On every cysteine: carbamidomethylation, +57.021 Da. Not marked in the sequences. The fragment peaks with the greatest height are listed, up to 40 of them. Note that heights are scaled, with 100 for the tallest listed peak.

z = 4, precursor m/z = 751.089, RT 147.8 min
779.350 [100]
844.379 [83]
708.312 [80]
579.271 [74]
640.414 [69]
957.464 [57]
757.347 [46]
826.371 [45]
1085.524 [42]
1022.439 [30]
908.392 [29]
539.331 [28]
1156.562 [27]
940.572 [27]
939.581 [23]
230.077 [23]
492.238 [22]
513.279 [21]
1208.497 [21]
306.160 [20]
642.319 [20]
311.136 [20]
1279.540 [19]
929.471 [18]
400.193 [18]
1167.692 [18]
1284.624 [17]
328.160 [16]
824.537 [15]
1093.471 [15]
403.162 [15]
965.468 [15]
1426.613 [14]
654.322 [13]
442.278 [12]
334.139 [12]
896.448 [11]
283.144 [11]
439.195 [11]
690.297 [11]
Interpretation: RQDLEDSLQAQQYFADANEAESWMR
Est. probability: 99%
Modifications: none; Calculated mass: 3000.3308 Da; Explained intensity: 76%; Bonds covered: 20 of 24; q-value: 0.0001; Measured neutral mass: 3000.327 Da; Order not fixed by the main ion series: R1-D3, Q12-Y13, M24-R25
Labelled peaks:
- y2, 306.160
- int QAQ, 328.160
- int FAD, 334.139
- b3, 400.193
- int ESW, 403.162
- int QYF, 439.195
- y3, 492.238
- b4, 513.279
- y4, 579.271
- b5, 642.319
- y5-H2O, 690.297
- y5, 708.312
- b6, 757.347
- y6, 779.350
- b7-H2O, 826.371
- b7, 844.379
- y7, 908.392
- a8, 929.471
- b8, 957.464
- y8, 1022.439
- b9, 1085.524
- y9, 1093.471
- b10, 1156.562
- y10, 1208.497
- y11, 1279.540
- b11, 1284.624
- y12, 1426.613

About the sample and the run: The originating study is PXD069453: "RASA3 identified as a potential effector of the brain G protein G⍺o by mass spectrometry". The sample under study is from Mus musculus. Digestion protease: trypsin. Acquisition: HCD on Q Exactive Plus.